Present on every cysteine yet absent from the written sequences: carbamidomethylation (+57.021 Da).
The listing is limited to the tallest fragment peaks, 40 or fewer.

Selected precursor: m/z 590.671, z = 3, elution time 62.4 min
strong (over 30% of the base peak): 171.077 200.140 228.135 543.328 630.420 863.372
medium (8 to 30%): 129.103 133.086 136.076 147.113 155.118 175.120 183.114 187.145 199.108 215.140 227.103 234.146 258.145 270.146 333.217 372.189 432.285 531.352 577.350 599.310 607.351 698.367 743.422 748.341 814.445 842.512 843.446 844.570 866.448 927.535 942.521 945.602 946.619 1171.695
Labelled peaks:
147.113 → y1 +K
234.146 → y2 +S
333.217 → y3 +V
432.285 → y4 +V
531.352 → y5 +V
630.420 → y6 +V
945.602 → y9 +TTL
1171.695 → y11 +PE
228.135 → b2 +NI
372.189 → b4 +SG
129.103 → y1-H2O
577.350 → y11-H2O++
200.140 → a2
187.145 → int. TL-CO
199.108 → int. PE-CO
215.140 → int. TL
227.103 → int. PE
258.145 → int. ISG
Top candidate: NISGLNPETTLVVVVSK - 0.99
PTMs: none
Chemical formula: C78H136N20O26
Matched intensity: 53%
Bonds covered: 10 of 16
Order not fixed by the main ion series: N1-I2, S3-G4, L5-N6, P7-E8, T9-L11

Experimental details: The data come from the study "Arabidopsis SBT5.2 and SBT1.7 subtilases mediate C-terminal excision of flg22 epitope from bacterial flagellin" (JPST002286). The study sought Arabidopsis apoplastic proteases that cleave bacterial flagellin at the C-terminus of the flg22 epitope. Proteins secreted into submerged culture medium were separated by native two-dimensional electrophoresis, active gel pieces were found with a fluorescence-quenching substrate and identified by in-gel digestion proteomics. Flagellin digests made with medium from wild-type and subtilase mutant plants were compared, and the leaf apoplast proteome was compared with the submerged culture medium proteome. Sample details: organism: Arabidopsis thaliana; strain: Columbia; material: submerged culture medium; genotype: wild type; medium: B5 liquid medium with 1% sucrose; extract: Lys-C/trypsin digest. Enzyme used for proteolysis: trypsin. The mass spectrometer used was Q Exactive, with HCD as the fragmentation method.